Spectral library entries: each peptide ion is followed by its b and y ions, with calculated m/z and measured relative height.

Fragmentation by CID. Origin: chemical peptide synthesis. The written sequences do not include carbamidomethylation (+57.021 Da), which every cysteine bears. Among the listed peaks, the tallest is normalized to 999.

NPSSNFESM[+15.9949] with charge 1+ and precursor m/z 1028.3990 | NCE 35
peak 299.135 3 b3
peak 382.128 25 y3
peak 386.167 26 b4
peak 500.210 89 b5
peak 529.196 121 y4
peak 643.239 112 y5
peak 647.278 359 b6
peak 730.271 315 y6
peak 776.321 667 b7
peak 817.303 284 y7
peak 863.353 369 b8
peak 914.356 999 y8

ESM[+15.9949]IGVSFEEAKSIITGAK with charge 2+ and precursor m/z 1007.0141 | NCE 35
peak 364.117 64 b3
peak 376.219 174 y4
peak 477.201 33 b4
peak 489.303 118 y5
peak 509.301 15 y10(2+)
peak 534.223 25 b5
peak 602.387 66 y6
peak 633.291 66 b6
peak 647.356 34 y12(2+)
peak 689.419 283 y7
peak 690.872 133 y13(2+)
peak 706.324 20 b13(2+)
peak 720.323 40 b7
peak 740.406 47 y14(2+)
peak 762.866 21 b14(2+)
peak 768.917 286 y15(2+)
peak 817.514 137 y8
peak 819.408 22 b15(2+)
peak 825.459 243 y16(2+)
peak 867.392 81 b8
peak 869.932 61 b16(2+)
peak 888.551 249 y9
peak 898.443 26 b17(2+)
peak 898.977 72 y17(2+)
peak 933.961 133 b18(2+)
peak 942.493 333 y18(2+)
peak 996.434 76 b9
peak 1017.594 390 y10
peak 1125.477 33 b10
peak 1146.636 353 y11
peak 1196.514 55 b11
peak 1293.705 335 y12
peak 1324.609 25 b12
peak 1380.737 999 y13
peak 1411.641 72 b13
peak 1479.805 134 y14
peak 1524.725 49 b14
peak 1536.827 286 y15
peak 1637.809 76 b15
peak 1649.911 93 y16
peak 1738.857 104 b16
peak 1795.878 3 b17
peak 1796.946 10 y17
peak 1866.915 45 b18

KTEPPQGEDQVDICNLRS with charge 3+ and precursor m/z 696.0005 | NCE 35
peak 230.150 1 b2
peak 245.143 9 y4(2+)
peak 262.151 75 y2
peak 277.153 2 b5(2+)
peak 325.158 99 y5(2+)
peak 341.182 36 b6(2+)
peak 359.193 257 b3
peak 369.693 4 b7(2+)
peak 375.235 83 y3
peak 381.700 95 y6(2+)
peak 434.214 36 b8(2+)
peak 439.213 103 y7(2+)
peak 456.245 38 b4
peak 488.748 50 y8(2+)
peak 489.278 257 y4
peak 491.727 13 b9(2+)
peak 552.777 41 y9(2+)
peak 553.298 45 b5
peak 555.757 267 b10(2+)
peak 605.291 999 b11(2+)
peak 610.290 193 y10(2+)
peak 649.309 741 y5
peak 662.804 398 b12(2+)
peak 674.812 68 y11(2+)
peak 681.357 236 b6
peak 703.322 16 y12(2+)
peak 719.346 662 b13(2+)
peak 738.378 29 b7
peak 762.393 194 y6
peak 767.352 47 y13(2+)
peak 799.362 274 b14(2+)
peak 815.878 76 y14(2+)
peak 856.383 249 b15(2+)
peak 864.404 833 y15(2+)
peak 867.421 89 b8
peak 877.420 808 y7
peak 912.925 325 b16(2+)
peak 928.926 80 y16(2+)
peak 976.488 152 y8
peak 979.450 589 y17(2+)
peak 982.448 68 b9
peak 990.976 47 b17(2+)
peak 1104.547 22 y9
peak 1110.506 50 b10
peak 1209.575 55 b11
peak 1219.574 107 y10
peak 1324.602 31 b12
peak 1348.616 2 y11
peak 1437.686 10 b13

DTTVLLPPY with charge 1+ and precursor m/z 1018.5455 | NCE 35
peak 318.130 1 b3
peak 376.187 999 y3
peak 417.198 4 b4
peak 489.271 61 y4
peak 530.282 24 b5
peak 602.355 17 y5
peak 643.366 211 b6
peak 701.423 4 y6
peak 740.419 32 b7
peak 802.471 4 y7
peak 837.472 24 b8
peak 903.519 5 y8

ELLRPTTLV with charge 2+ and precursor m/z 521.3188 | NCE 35
peak 231.170 112 y2
peak 243.134 55 b2
peak 305.190 1 b5(2+)
peak 332.218 29 y3
peak 343.713 2 y6(2+)
peak 356.218 19 b3
peak 400.255 10 y7(2+)
peak 406.237 18 b7(2+)
peak 433.266 2 y4
peak 462.779 999 b8(2+)
peak 512.319 484 b4
peak 530.318 263 y5
peak 609.372 1 b5
peak 686.420 144 y6
peak 710.420 19 b6
peak 799.504 108 y7
peak 811.467 89 b7
peak 912.588 1 y8
peak 924.551 102 b8

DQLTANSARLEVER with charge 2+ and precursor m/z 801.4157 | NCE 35
peak 244.093 7 b2
peak 304.162 3 y2
peak 357.177 5 b3
peak 403.230 23 y3
peak 436.751 2 y7(2+)
peak 458.225 4 b4
peak 479.241 2 b9(2+)
peak 480.267 3 y8(2+)
peak 529.262 1 b5
peak 532.273 7 y4
peak 535.783 1 b10(2+)
peak 537.289 4 y9(2+)
peak 572.807 9 y10(2+)
peak 600.304 5 b11(2+)
peak 623.331 11 y11(2+)
peak 643.305 6 b6
peak 645.357 22 y5
peak 679.873 13 y12(2+)
peak 714.360 9 b13(2+)
peak 730.337 11 b7
peak 743.902 999 y13(2+)
peak 801.458 1 y6
peak 872.495 3 y7
peak 957.475 10 b9
peak 959.527 6 y8
peak 1070.559 6 b10
peak 1073.570 4 y9
peak 1144.607 2 y10
peak 1199.601 34 b11
peak 1245.655 6 y11
peak 1298.670 6 b12
peak 1358.739 1 y12
peak 1427.713 42 b13
peak 1486.797 1 y13

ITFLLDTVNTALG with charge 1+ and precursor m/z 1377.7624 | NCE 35
peak 475.251 5 y5
peak 475.292 5 b4
peak 574.320 6 y6
peak 588.376 12 b5
peak 675.367 16 y7
peak 703.403 27 b6
peak 790.394 53 y8
peak 804.450 36 b7
peak 903.478 195 y9
peak 903.519 195 b8
peak 1016.562 15 y10
peak 1017.562 65 b9
peak 1118.609 305 b10
peak 1163.631 15 y11
peak 1189.646 659 b11
peak 1264.678 2 y12
peak 1302.730 999 b12

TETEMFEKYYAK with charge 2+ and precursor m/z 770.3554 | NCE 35
peak 218.150 9 y2
peak 231.098 60 b2
peak 332.145 28 b3
peak 381.213 102 y3
peak 401.211 1 y6(2+)
peak 461.188 57 b4
peak 474.745 9 y7(2+)
peak 540.265 68 y8(2+)
peak 544.277 208 y4
peak 580.252 5 b9(2+)
peak 592.228 45 b5
peak 604.786 56 y9(2+)
peak 655.310 999 y10(2+)
peak 661.784 4 b10(2+)
peak 672.372 244 y5
peak 697.303 10 b11(2+)
peak 719.832 74 y11(2+)
peak 739.297 79 b6
peak 801.414 212 y6
peak 868.339 72 b7
peak 948.483 436 y7
peak 996.434 39 b8
peak 1079.523 345 y8
peak 1159.498 126 b9
peak 1208.566 125 y9
peak 1309.613 204 y10
peak 1322.561 140 b10
peak 1393.598 134 b11
peak 1438.656 1 y11